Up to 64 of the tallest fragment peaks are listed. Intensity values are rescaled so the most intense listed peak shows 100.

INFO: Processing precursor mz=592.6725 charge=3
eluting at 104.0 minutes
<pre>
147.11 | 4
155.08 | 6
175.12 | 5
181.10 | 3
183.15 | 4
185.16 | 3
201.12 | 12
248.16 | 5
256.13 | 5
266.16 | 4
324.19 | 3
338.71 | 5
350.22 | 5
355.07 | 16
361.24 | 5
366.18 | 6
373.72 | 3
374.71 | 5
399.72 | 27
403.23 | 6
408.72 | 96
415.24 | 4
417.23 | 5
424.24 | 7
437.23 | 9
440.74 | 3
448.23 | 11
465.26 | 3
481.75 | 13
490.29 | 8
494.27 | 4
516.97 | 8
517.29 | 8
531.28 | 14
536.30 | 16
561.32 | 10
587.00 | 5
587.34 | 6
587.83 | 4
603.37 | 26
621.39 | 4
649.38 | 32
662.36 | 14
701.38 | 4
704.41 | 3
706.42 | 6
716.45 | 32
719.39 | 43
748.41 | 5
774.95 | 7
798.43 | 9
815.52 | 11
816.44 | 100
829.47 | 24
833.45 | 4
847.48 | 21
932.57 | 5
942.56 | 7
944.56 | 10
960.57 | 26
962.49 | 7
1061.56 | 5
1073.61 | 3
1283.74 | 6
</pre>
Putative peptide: WLHVLPTLPGTLC[Carbamidomethyl]LR
ID confidence: 0.99
Intensity explained: 64%
Bonds covered: 11 of 14
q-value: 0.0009
Protein match: Inhibin beta E chain (INHBE, P58166)
Organism: Homo sapiens
Ions assigned: y1 = 175.12, y3 = 448.23, y4 = 561.32, y5 = 662.36, y6 = 719.39, y7 = 816.44, y7 2+ = 408.72, y8 2+ = 465.26, b3 = 437.23, b4 = 536.30, b5 = 649.38, b6 2+ = 373.72, b7 = 847.48, b7 2+ = 424.24, b8 = 960.57, y6-H2O = 701.38, y7-H2O = 798.43, y7-H2O 2+ = 399.72, b7-H2O = 829.47, b7-H2O 2+ = 415.24, b8-H2O = 942.56, a5 = 621.39, a8 = 932.57, int(PG) = 155.08, int(PGT) = 256.13, int(LHV) = 350.22

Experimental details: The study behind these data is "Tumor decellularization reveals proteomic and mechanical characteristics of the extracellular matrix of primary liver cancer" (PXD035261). Material from Homo sapiens was analysed. The protease used was trypsin. The spectra come from Orbitrap Fusion Lumos, and fragmentation was by HCD.